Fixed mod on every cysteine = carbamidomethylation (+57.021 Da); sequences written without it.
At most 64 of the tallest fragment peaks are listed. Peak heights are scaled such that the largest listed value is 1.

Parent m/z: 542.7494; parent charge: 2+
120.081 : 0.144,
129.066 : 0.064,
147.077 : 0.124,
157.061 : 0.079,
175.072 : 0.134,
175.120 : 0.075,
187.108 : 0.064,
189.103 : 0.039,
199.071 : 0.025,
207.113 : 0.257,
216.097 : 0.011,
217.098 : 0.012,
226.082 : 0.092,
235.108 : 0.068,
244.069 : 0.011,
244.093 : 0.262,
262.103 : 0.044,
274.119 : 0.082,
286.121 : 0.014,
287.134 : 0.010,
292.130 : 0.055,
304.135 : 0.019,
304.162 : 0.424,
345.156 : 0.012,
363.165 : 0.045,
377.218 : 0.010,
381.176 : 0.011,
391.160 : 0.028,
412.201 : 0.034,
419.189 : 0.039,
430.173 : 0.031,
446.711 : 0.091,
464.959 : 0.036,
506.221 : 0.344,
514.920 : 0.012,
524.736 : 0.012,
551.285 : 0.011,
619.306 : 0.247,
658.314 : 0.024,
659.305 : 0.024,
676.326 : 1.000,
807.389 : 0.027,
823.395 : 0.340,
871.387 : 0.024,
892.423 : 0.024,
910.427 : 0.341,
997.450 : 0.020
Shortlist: {"SSSFGLSDER": "very strong, 99%"}
PTMs: none | Monoisotopic mass: 1083.4833 Da | Precursor error: +0.9 ppm | Matched intensity: 88% | Bond coverage: 8 of 9 | From protein: Mitochondrial fission regulator 2 (MTFR2, Q6P444) | Residues: 171-180 | Protein's organism: Homo sapiens | Neutral mass: 1083.484 Da | Order not fixed by the main ion series: none
Peak labels:
120.081 F immonium
147.077 a(2)
157.061 b(2)-H2O
175.072 b(2)
175.120 y(1)
207.113 SF-CO internal
217.098 SF-H2O internal
235.108 SF internal
244.093 b(3)-H2O
262.103 b(3)
274.119 SFG-H2O internal
287.134 y(2)-NH3
292.130 SFG internal
304.162 y(2)
391.160 b(4)-H2O
412.201 y(7)++
419.189 y(3)
446.711 y(8)-H2O++
506.221 y(4)
619.306 y(5)
658.314 y(6)-H2O
659.305 y(6)-NH3
676.326 y(6)
823.395 y(7)
892.423 y(8)-H2O
910.427 y(8)

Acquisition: This one is from Homo sapiens. Fragment ions were generated by HCD.